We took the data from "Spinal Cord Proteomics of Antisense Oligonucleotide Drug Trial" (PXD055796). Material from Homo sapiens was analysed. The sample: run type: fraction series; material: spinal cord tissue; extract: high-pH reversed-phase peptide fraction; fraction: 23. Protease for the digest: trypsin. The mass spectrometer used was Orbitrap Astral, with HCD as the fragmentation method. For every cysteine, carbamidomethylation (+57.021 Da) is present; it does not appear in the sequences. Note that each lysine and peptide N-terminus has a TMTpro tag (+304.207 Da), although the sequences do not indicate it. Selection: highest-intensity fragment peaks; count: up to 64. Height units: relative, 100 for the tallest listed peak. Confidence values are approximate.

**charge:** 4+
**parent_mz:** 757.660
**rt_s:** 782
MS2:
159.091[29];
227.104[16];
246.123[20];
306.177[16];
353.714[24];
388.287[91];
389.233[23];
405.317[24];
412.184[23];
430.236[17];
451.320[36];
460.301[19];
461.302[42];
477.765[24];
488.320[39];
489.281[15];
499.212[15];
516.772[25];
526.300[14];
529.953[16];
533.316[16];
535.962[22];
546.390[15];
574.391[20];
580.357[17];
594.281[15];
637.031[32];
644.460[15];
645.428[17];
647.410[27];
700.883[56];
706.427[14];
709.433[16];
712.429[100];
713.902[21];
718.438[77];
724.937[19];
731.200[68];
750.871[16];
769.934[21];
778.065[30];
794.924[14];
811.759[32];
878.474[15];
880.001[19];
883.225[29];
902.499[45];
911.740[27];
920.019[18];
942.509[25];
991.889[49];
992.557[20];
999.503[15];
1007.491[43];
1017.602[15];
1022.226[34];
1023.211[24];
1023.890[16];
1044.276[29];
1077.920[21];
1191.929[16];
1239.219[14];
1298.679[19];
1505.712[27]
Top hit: ASALACLKVPEANSSWMDTVIR [probable]
Modified residues: only the fixed ones | Calculated monoisotopic mass: 3026.6178 Da | Backbone bonds with an ion: 7 of 21 | Organism: Homo sapiens | Order not fixed by the main ion series: A1-L4, L7-K8, P10-S14, S15-D18, T19-R22
Fragment annotation: 159.091 = W immonium, 412.184 = int PEAN, 488.320 = y4, 499.212 = int PEANS, 647.410 = b4, 706.427 = int CLK, 712.429 = b8^2, 718.438 = b5, 878.474 = b6, 1007.491 = y8, 1505.712 = y13